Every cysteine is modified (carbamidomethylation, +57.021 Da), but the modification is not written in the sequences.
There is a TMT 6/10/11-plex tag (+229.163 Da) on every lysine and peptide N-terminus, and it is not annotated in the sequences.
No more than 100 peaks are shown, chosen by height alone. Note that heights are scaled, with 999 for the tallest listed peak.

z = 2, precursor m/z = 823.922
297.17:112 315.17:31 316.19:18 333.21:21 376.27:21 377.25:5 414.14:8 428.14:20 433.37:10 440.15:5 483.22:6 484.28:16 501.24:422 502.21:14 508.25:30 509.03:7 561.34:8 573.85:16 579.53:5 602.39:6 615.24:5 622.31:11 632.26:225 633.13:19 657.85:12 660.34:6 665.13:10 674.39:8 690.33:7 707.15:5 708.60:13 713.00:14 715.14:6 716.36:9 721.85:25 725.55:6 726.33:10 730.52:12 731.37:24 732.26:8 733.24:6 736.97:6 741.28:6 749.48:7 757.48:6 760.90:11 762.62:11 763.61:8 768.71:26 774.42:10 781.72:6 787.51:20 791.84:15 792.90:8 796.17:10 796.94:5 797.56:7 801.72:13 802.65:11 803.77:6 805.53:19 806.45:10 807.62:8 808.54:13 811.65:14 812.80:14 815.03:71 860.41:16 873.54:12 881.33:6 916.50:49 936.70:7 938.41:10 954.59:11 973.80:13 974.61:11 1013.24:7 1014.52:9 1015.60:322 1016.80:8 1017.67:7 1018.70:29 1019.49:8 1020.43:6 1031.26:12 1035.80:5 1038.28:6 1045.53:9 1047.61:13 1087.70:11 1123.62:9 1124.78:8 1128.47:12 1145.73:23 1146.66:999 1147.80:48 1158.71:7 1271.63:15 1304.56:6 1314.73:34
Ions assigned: 1146.66 (b(9) or y(10)), 501.24 (y(4)), 1015.60 (b(8)), 632.26 (y(5)), 815.03 (parent-H2O^2), 916.50 (b(7)), 1314.73 (b(11)), 731.37 (y(6)), 333.21 (y(2)), 633.13 (y(5) isotope), 502.21 (y(4) isotope), 1016.80 (b(8) isotope), 732.26 (y(6) isotope)
Leading candidate: ITGTNAEVMPAQW
P(correct): 0.99
Modified residues: only the fixed ones | Molecular formula: C70[13C]4H116N17[15N]O22S | Monoisotopic mass: 1645.8337 Da | Bond coverage: 4 of 12 | Organism: Rattus norvegicus | Measured neutral mass: 1645.829 Da

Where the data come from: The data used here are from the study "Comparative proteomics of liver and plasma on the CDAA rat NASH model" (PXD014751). The sample derives from Rattus norvegicus. Sample details: strain: Han Wistar (RjHan:WI); time: 12 weeks on diet; diet: CDAA and CSAA animals mixed in one TMT plex. The enzyme used for digestion was trypsin. Instrument used: Orbitrap Fusion Lumos. Fragmentation used: CID. Fragment masses are of low resolution, good to about 0.5 m/z.